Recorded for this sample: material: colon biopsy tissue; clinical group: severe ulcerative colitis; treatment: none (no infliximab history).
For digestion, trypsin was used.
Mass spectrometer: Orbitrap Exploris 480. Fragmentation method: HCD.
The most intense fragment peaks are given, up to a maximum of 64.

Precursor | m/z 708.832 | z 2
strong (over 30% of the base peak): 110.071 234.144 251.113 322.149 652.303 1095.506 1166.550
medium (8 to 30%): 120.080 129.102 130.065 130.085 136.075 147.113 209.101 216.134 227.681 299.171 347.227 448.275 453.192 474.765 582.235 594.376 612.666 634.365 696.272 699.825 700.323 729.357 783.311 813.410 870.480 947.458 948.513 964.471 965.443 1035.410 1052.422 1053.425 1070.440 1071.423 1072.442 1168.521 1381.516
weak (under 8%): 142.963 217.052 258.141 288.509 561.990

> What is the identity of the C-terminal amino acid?
Lysine (K)

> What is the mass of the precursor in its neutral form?
1415.649 Da = 2 × (m/z − 1.00728).

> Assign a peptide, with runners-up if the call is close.
(+42.01)-AHAMENSWTISK - 99%

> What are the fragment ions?
251.113: b2, 110.071: immonium H, 234.144: y2, 322.149: b3, 1095.506: y9, 1166.550: y10, 652.303: y11²⁺, 964.471: y8, 700.323: precursor-NH3²⁺, 783.311: b7, 347.227: y3, 699.825: precursor-H2O²⁺, 582.235: b5, 448.275: y4, 147.113: y1, 1053.425: b9-NH3, 696.272: b6, 453.192: b4, 1052.422: b9-H2O, 129.102: y1-H2O, 947.458: y8-NH3, 1070.440: b9, 130.085: y1-NH3, 216.134: y2-H2O, 634.365: y5, 209.101: int(HA)

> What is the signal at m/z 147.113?
The peak at m/z 147.113 is y1: the last residue (K), charge 1+.